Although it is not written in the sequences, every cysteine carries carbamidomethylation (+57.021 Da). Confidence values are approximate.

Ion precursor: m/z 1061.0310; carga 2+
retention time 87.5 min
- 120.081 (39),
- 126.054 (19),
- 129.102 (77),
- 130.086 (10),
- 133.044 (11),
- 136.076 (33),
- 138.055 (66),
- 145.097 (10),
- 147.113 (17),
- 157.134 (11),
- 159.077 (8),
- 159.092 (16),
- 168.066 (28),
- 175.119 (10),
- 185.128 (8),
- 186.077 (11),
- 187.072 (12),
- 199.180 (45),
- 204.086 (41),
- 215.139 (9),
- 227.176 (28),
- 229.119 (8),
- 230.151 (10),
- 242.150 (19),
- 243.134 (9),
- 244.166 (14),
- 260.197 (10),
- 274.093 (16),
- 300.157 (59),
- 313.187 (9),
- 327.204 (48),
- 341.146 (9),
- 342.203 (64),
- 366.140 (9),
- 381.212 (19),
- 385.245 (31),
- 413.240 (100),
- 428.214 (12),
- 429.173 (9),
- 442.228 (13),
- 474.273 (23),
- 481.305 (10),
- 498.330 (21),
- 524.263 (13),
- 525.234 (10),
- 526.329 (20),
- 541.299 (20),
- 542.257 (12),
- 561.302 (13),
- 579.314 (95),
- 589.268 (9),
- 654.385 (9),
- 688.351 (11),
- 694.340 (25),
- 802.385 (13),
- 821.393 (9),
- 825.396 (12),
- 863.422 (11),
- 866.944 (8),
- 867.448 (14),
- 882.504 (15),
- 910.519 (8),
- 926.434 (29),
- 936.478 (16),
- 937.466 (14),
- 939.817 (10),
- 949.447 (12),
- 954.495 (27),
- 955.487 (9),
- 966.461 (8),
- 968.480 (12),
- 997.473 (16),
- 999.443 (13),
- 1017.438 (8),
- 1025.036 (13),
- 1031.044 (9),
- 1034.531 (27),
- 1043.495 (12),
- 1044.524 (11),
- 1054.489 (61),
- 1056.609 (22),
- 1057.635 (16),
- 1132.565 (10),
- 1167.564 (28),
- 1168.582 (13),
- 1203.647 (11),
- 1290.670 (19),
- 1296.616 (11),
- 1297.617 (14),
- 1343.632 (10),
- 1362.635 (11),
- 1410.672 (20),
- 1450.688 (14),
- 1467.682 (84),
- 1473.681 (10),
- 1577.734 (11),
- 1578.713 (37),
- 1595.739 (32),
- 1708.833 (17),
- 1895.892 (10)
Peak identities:
mz,ion
120.081,immonium F
157.134,int. AL-CO
159.077,int. DA-CO
185.128,int. AL
187.072,int. DA
199.180,a2
215.139,int. EI-CO
227.176,b2
229.119,int. LD
230.151,int. TK
242.150,int. LQ
243.134,int. EI
300.157,int. LDA
313.187,int. ALQ
327.204,int. PTK
342.203,b3
381.212,y3
385.245,a4
413.240,b4
428.214,int. DALQ
429.173,int. QGNE
442.228,int. DPTK
474.273,int. PTKF
498.330,a5
526.329,b5
561.302,y5-H2O
579.314,y5
654.385,b6
694.340,y6
825.396,y7
926.434,y8
936.478,b9-H2O
937.466,b9-NH3
954.495,b9
997.473,y9
1054.489,y10
1167.564,y11
1296.616,y12
1297.617,y12 13C
1410.672,y13
1467.682,y14
1577.734,y15-H2O
1578.713,y15-NH3
1595.739,y15
1708.833,y16
Leading candidate: ILDALQGNEIGATMDPTKFS, probability 0.99
PTMs: none
Chemical formula: C92H149N23O32S
Protein: Vitellogenin domain-containing protein (apobb.1, A0A8C4GX89)
Residues: 598-617
Species: Dicentrarchus labrax
Precursor neutral mass: 2120.047 Da

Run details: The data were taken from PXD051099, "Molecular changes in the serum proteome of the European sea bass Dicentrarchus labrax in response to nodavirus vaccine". Sample origin: Dicentrarchus labrax. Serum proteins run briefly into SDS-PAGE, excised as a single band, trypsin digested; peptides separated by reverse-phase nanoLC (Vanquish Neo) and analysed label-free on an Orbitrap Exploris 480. Recorded for this sample: material: blood serum. The digest was prepared with trypsin. For these measurements the instrument was Orbitrap Exploris 480.